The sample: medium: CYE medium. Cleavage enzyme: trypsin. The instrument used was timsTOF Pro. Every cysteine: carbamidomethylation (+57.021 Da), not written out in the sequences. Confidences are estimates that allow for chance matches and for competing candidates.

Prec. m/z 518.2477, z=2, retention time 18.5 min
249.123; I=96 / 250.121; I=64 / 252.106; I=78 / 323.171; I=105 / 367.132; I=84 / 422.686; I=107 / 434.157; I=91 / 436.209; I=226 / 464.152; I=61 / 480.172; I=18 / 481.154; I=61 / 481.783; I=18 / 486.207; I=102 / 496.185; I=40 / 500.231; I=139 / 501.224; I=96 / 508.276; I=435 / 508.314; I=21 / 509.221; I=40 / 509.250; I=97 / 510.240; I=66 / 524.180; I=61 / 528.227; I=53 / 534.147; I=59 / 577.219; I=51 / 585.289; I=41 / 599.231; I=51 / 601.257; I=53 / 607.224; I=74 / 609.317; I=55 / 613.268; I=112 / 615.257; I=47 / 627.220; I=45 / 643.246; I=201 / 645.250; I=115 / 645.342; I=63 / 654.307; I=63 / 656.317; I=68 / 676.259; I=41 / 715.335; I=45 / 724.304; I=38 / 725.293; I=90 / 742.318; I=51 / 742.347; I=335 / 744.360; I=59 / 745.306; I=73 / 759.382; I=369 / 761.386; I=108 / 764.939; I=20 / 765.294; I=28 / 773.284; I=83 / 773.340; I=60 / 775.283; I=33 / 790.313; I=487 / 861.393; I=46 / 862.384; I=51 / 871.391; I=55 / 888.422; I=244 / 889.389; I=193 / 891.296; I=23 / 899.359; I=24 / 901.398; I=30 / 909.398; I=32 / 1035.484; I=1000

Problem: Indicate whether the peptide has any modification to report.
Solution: The answer is no.

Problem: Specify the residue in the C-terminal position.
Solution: Lysine, symbol K.

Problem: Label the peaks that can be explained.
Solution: 508.276 [y4] | 645.342 [y5] | 323.171 [y5(2+)] | 759.382 [y6] | 888.422 [y7] | 528.227 [b4] | 643.246 [b5] | 790.313 [b6] | 889.389 [b7] | 742.347 [y6-NH3] | 871.391 [y7-NH3] | 436.209 [y7-NH3(2+)] | 773.284 [b6-NH3] | 249.123 [a2] | 615.257 [a5] | 861.393 [a7] | 509.250 [p-H2O(2+)] | 1035.484 [p]

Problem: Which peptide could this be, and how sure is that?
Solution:
1. FENHDFVK - 0.99

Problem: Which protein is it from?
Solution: Aminopeptidase (SAMN05444388_11423, A0A1M5UJM0), residues 159 to 166.

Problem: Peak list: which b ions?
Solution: b4, b5, b6 and b7.

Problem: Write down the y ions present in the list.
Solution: y4, y5, y6 and y7.